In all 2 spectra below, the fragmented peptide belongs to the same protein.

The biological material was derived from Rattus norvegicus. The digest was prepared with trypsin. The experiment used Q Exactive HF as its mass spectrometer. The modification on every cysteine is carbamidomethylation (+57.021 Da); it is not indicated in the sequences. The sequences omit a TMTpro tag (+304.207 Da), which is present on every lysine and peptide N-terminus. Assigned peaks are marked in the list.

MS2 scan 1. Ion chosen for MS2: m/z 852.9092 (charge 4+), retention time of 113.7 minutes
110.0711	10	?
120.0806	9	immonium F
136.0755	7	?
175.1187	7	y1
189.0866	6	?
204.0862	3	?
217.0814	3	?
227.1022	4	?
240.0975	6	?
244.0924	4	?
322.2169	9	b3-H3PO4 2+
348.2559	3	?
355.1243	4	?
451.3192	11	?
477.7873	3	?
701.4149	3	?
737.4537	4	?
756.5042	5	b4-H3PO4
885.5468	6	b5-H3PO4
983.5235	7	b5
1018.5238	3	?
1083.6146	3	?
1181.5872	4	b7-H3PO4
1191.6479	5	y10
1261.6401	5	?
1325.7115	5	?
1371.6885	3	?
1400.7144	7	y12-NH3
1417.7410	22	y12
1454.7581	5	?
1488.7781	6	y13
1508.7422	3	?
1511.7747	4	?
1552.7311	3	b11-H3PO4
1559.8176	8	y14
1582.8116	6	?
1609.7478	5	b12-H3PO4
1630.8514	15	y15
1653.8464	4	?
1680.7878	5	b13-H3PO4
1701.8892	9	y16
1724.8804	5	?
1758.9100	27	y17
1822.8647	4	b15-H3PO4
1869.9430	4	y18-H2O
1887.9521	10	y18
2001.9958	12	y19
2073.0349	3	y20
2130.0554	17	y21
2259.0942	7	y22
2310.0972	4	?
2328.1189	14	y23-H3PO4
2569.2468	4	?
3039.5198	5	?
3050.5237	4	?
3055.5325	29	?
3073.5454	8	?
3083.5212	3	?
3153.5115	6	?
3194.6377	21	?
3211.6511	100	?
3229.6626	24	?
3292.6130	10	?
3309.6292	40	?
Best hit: RLS[Phospho]LES[Phospho]EGANEGAAAAPELSALEEAFRR - near certain

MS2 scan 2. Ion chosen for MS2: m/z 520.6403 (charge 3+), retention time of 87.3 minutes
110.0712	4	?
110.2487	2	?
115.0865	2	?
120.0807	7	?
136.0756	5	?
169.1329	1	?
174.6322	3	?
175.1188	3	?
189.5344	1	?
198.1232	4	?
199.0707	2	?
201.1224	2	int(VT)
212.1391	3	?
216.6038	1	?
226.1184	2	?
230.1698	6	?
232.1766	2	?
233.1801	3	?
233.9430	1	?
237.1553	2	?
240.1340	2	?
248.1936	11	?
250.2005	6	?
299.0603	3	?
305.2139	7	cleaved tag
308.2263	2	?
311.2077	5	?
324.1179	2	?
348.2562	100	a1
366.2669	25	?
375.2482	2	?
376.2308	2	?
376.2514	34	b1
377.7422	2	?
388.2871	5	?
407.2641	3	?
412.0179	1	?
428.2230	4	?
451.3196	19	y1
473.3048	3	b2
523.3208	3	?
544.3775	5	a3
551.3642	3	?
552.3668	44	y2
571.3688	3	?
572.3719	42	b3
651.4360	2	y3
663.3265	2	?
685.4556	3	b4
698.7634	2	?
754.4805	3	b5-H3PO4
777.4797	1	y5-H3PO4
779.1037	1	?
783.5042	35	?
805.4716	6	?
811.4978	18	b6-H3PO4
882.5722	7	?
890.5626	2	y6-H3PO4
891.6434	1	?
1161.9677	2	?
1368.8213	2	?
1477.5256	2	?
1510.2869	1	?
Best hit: APVIS[Phospho]GVTK - near certain

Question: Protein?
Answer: Tubulin polymerization-promoting protein (Tppp, D3ZQL7).

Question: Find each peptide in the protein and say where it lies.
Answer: RLSLESEGANEGAAAAPELSALEEAFRR (29-56), APVISGVTK (147-155).

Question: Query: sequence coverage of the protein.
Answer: Covered residues: 37/218 (17%).